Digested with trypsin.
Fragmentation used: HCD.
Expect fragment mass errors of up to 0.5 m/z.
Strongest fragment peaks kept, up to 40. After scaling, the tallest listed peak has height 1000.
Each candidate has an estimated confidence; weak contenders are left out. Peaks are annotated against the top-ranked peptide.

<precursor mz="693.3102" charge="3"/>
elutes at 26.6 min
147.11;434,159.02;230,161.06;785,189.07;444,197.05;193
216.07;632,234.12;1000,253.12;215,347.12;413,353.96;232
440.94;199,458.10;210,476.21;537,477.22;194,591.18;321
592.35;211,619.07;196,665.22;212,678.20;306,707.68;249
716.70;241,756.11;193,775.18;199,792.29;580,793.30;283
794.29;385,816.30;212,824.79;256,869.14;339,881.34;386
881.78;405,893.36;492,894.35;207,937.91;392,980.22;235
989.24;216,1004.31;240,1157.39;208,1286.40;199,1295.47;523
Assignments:
147.11 → y1
234.12 → y2
347.12 → y3
476.21 → y4
591.18 → y5
678.20 → y6
792.29 → y7
893.36 → y8
716.70 → y12++
824.79 → y14++
881.78 → y15++
989.24 → y17++
189.07 → b2
159.02 → b3++
1286.40 → b11
707.68 → y12-H2O++
161.06 → a2
216.07 → y2-H2O or b4++
816.30 → y14-NH3++ or y14-H2O++
477.22 → y4 13C
793.30 → y7 13C
894.35 → y8 13C
Interpretation: TSQLTDH(+57.02)SEETNSDELSK
Chance of being right: 35%
Runners-up: TSQLTDHSE(+57.02)ETNSDELSK, probability 25%; TSQLTDHSEE(+57.02)TNSDELSK, probability 10%
These differ only in where the modification sits.
Neutral mass: 2076.909 Da